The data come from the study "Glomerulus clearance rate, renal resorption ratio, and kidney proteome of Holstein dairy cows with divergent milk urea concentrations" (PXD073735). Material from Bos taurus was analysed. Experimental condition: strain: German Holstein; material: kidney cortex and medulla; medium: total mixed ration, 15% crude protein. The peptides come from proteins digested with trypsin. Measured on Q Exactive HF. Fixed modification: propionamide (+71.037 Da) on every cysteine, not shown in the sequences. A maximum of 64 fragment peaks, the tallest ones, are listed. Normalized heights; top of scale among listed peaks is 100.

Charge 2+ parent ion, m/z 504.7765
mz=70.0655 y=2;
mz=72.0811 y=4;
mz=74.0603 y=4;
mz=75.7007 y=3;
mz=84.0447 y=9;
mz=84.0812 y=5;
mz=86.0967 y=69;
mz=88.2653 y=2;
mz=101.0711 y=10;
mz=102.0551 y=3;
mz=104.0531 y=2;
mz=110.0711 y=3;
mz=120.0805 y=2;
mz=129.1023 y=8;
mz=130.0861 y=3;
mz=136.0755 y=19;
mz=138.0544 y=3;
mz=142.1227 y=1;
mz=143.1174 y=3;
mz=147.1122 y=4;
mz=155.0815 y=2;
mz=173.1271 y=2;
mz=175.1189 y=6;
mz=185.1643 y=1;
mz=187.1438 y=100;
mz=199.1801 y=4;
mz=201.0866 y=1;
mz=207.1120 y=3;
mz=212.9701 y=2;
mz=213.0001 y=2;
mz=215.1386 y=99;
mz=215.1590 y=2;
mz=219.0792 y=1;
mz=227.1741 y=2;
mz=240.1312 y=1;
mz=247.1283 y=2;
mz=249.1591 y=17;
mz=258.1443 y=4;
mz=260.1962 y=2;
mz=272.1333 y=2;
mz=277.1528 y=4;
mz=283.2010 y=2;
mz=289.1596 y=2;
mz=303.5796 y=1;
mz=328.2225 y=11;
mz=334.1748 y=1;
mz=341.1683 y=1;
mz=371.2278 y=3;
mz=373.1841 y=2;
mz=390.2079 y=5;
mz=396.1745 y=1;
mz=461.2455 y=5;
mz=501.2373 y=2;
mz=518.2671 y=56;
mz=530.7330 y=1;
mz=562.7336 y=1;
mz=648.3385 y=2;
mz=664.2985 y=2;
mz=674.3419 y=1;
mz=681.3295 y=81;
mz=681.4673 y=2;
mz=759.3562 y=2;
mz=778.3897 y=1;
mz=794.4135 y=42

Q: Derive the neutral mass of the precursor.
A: 1007.538 Da; that is (m/z − 1.00728) times 2.

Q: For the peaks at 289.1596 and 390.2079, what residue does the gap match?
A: Measured gap 101.0483 versus residue mass 101.0477: a match to threonine (T).

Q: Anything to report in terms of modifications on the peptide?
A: No, none.

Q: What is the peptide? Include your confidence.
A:
- TLIYGATNR [secure]

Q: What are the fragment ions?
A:
- a1, 74.0603
- imm(L/I), 86.0967
- imm(Y), 136.0755
- y1, 175.1189
- a2, 187.1438
- internal LI-CO, 199.1801
- b2, 215.1386
- internal LI, 227.1741
- internal IY-CO, 249.1591
- y2-NH3, 272.1333
- internal IY, 277.1528
- y2, 289.1596
- b3, 328.2225
- internal IYG, 334.1748
- y6++, 341.1683
- y3-NH3, 373.1841
- y3, 390.2079
- y4, 461.2455
- y5-NH3, 501.2373
- y5, 518.2671
- y6-NH3, 664.2985
- y6, 681.3295
- y7, 794.4135

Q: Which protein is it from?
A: Ig lamda chain variable region (A0A6B9SF49), residues 50 to 58.

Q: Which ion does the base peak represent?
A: At m/z 187.1438 the ion is a2, which denotes the first 2 residues (TL), charge 1+, minus CO.

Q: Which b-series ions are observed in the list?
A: b2 and b3.